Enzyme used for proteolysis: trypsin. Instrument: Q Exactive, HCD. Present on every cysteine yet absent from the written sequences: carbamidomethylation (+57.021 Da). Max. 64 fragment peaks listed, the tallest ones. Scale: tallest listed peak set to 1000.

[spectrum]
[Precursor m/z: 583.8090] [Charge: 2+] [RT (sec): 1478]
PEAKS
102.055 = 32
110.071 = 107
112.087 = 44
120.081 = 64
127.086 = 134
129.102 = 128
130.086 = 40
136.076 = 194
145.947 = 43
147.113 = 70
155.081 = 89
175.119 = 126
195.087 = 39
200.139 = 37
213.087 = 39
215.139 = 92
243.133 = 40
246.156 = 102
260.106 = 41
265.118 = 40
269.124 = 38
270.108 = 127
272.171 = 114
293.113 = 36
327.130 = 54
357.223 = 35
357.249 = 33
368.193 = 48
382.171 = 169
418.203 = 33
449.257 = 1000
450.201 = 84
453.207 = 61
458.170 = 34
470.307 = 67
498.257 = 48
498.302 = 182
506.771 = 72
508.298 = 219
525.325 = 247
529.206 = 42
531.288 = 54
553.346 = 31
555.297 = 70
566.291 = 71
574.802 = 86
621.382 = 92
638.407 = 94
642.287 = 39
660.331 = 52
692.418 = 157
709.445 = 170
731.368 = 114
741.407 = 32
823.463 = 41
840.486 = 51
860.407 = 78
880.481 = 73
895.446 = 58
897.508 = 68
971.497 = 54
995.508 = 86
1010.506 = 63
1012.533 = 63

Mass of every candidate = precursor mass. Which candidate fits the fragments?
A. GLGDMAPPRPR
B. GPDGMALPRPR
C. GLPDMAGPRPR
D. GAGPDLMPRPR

B fits best.

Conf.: 99%
Ion assignments:
112.087  R-NH3 immonium
127.086  a2
155.081  b2
175.119  y1
213.087  int. PD
260.106  int. GMA
270.108  b3
272.171  y2
327.130  b4
449.257  y8^2+
458.170  b5
498.257  y9-NH3^2+
506.771  y9^2+
508.298  y4-NH3
525.325  y4
529.206  b6
555.297  y10^2+
574.802  precursor-H2O^2+
621.382  y5-NH3
638.407  y5
642.287  b7
692.418  y6-NH3
709.445  y6
823.463  y7-NH3
840.486  y7
880.481  y8-NH3
895.446  b9
897.508  y8
995.508  y9-NH3
1012.533  y9
Another precursor seems to contribute: AAYEAELGDAR (2+, m/z 583.28): y2 246.156, y4 418.203, y5 531.288, y6 660.331, y7 731.368, y8 860.407